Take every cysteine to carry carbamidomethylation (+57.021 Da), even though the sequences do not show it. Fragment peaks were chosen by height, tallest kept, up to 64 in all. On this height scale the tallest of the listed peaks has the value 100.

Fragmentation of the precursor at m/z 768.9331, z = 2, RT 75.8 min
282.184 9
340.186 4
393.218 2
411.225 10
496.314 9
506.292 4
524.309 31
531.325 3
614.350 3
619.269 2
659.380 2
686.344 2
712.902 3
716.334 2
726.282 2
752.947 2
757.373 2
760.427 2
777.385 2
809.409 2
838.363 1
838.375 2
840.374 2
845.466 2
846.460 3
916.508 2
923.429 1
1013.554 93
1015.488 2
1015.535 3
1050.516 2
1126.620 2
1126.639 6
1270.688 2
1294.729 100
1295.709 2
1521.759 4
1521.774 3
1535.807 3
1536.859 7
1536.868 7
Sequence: IEPAIPAWQATLAR 99%
Modifications: none
Calculated monoisotopic mass: 1535.8460 Da
Precursor mass error: +3.7 ppm
Explained intensity: 82%
Cleavages seen: 8 of 13
Order taken from the database: I1-E2, A10-R14
Marked peaks: {"int(PAI)": 282.184, "b3": 340.186, "b4-H2O": 393.218, "b4": 411.225, "a5": 496.314, "b5-H2O": 506.292, "b5": 524.309, "y5": 531.325, "y6": 659.380, "y7": 845.466, "y8": 916.508, "y9": 1013.554, "y10": 1126.639, "y12": 1294.729, "precursor": 1536.859}

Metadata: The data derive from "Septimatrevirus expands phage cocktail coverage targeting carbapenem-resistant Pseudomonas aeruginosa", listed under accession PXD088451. Digested with trypsin. MS used: timsTOF HT.